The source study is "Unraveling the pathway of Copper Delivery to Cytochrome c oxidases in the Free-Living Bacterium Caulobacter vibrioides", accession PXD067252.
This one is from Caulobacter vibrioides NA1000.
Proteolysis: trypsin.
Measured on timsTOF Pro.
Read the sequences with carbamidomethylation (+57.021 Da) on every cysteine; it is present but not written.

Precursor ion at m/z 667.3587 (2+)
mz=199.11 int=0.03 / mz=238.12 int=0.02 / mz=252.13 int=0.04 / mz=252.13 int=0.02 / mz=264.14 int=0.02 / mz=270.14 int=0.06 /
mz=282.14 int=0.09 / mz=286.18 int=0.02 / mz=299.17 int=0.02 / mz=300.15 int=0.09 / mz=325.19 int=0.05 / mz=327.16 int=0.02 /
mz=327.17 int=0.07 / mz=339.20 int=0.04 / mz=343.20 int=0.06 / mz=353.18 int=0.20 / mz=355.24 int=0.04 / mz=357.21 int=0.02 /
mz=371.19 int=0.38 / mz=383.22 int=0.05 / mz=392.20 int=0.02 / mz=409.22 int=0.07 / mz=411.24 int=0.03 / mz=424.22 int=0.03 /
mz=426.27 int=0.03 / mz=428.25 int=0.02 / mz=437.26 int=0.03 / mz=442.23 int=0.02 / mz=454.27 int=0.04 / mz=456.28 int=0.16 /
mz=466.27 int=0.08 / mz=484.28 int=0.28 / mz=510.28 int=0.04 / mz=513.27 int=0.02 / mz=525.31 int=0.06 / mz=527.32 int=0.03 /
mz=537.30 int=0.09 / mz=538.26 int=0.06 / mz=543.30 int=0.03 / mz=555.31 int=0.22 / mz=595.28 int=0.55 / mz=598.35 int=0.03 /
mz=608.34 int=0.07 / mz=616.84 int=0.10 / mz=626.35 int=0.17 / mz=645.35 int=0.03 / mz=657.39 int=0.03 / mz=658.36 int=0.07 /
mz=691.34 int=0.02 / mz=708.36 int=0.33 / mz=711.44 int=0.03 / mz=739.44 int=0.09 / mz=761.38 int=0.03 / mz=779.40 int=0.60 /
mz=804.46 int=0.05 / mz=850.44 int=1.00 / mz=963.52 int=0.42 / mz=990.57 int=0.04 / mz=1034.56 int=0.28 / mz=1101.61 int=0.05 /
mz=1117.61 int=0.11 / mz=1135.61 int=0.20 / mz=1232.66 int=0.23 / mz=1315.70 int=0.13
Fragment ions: 409.22: y3, 538.26: y4, 595.28: y5, 708.36: y6, 779.40: y7, 850.44: y8, 963.52: y9, 1034.56: y10, 1135.61: y11, 1232.66: y12, 616.84: y12++, 199.11: b2, 300.15: b3, 371.19: b4, 484.28: b5, 555.31: b6, 626.35: b7, 739.44: b8, 392.20: y3-NH3, 691.34: y6-NH3, 1117.61: y11-H2O, 282.14: b3-H2O, 353.18: b4-H2O, 466.27: b5-H2O, 537.30: b6-H2O, 608.34: b7-H2O, 343.20: a4, 456.28: a5, 527.32: a6, 598.35: a7, 711.44: a8, 658.36: parent-H2O++, 252.13: internal PTA-H2O, 270.14: internal PTA, 286.18: internal TAI, 357.21: internal TAIA, 454.27: internal PTAIA, 525.31: internal PTAIAA
Putative IDs:
1. TPTAIAAIGEYAR	99%
Modified residues: none; Molecular formula: C59H96N16O19; Theoretical neutral mass: 1332.7038 Da; Share of listed intensity explained: 87%; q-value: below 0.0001; Protein match: Zinc dependent phospholipase C/S1-P1 nuclease-family protein (CCNA_01183, A0A0H3C6P5); Taxon: Caulobacter vibrioides